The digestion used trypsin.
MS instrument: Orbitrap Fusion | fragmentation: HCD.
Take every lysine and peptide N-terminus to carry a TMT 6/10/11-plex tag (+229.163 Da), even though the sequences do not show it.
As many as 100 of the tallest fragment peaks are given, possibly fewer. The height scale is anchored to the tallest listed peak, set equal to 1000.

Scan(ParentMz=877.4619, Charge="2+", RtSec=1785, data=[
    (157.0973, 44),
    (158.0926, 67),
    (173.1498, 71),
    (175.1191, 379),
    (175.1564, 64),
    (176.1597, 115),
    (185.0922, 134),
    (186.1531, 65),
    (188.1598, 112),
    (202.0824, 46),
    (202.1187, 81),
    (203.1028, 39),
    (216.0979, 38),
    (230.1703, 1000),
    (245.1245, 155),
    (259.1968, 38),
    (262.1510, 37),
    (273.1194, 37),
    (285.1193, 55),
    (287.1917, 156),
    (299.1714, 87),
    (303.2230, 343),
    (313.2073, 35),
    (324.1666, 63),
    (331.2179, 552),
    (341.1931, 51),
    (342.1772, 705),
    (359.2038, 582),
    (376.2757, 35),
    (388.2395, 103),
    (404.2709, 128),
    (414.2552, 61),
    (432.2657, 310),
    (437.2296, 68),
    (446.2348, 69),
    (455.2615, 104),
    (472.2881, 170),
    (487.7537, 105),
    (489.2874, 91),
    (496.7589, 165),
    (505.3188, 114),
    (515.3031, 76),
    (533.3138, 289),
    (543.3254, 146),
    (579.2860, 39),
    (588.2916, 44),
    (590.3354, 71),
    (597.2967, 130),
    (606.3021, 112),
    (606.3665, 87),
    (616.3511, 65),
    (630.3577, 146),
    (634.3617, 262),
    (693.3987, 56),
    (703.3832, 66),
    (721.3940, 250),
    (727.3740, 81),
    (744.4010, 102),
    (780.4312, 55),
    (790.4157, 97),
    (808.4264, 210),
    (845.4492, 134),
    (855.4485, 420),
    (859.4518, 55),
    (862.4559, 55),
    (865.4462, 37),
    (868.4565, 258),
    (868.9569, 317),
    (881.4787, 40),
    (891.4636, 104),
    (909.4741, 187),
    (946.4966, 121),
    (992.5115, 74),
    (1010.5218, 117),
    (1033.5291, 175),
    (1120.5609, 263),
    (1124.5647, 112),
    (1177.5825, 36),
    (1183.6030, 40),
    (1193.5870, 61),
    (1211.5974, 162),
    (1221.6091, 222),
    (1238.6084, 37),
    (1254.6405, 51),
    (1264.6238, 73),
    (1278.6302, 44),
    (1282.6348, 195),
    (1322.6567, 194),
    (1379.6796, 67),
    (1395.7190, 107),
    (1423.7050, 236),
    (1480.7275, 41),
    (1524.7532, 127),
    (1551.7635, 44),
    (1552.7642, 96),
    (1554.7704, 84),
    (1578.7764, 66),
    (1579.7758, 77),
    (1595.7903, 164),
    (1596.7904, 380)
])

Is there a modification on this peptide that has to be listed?
No modifications to list.

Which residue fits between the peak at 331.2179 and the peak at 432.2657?
The distance between the peaks is 101.0478, which fits the residue mass of threonine (T), 101.0477.

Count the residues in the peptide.
Its length is 15 residues.

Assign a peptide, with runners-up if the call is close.
TTTTSSTTNSALPSR (0.99)

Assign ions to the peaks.
157.0973: int PS-CO
158.0926: y1-NH3
175.1191: y1
185.0922: int PS
202.0824: int NS
203.1028: int TT
216.0979: int TN
230.1703: cleaved tag
245.1245: y2-NH3
262.1510: y2
273.1194: int NSA
303.2230: a1
331.2179: b1
341.1931: y3-H2O
342.1772: y3-NH3
359.2038: y3
404.2709: a2
414.2552: b2-H2O
432.2657: b2
455.2615: y4-NH3
472.2881: y4
505.3188: a3
515.3031: b3-H2O
533.3138: b3
543.3254: y5
606.3665: a4
616.3511: b4-H2O
630.3577: y6
634.3617: b4
693.3987: a5
703.3832: b5-H2O
721.3940: b5
727.3740: y7-NH3
744.4010: y7
780.4312: a6
790.4157: b6-H2O
808.4264: b6
845.4492: y8
868.4565: precursor-H2O²⁺
868.9569: precursor-H2O²⁺+i
881.4787: a7
891.4636: b7-H2O
909.4741: b7
946.4966: y9
992.5115: b8-H2O
1010.5218: b8
1033.5291: y10
1120.5609: y11
1124.5647: b9
1183.6030: a10
1193.5870: b10-H2O
1211.5974: b10
1221.6091: y12
1254.6405: a11
1264.6238: b11-H2O
1282.6348: b11
1322.6567: y13
1395.7190: b12
1423.7050: y14

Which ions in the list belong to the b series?
b1, b2, b3, b4, b5, b6, b7, b8, b9, b10, b11 and b12.

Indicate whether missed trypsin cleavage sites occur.
No missed sites.

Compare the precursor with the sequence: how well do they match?
The calculated value is m/z 877.4601, and the resulting error is +2.0 ppm.

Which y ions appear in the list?
y1, y2, y3, y4, y5, y6, y7, y8, y9, y10, y11, y12, y13 and y14.